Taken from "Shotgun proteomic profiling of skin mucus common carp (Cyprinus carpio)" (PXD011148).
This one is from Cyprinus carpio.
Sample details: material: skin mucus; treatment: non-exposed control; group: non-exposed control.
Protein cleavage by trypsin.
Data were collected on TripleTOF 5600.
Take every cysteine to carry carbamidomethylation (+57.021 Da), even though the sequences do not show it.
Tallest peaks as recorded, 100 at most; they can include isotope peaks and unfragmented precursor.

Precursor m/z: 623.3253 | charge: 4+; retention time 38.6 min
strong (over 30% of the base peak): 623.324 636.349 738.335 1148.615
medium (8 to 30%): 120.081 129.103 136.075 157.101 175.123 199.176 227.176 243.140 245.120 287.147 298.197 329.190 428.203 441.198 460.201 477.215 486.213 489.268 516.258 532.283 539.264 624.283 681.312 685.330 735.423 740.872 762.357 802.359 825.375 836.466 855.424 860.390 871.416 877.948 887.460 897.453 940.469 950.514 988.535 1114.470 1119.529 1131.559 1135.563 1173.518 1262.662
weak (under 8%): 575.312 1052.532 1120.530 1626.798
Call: LIGDAAKNQVAM(ox)NPTNTVFDAKR (highly likely, 90%)
PTMs: oxidation on M12 | Formula: C106H176N32O35S | Error: +1.0 ppm | Backbone bonds with an ion: 9 of 22 | Precursor neutral mass: 2489.272 Da
Interpreted peaks: imm F 120.081, y1 175.123, b2 227.176, y5 636.349, y6 735.423, y13++ 740.872, y7 836.466, y8 950.514, y10 1148.615, y11 1262.662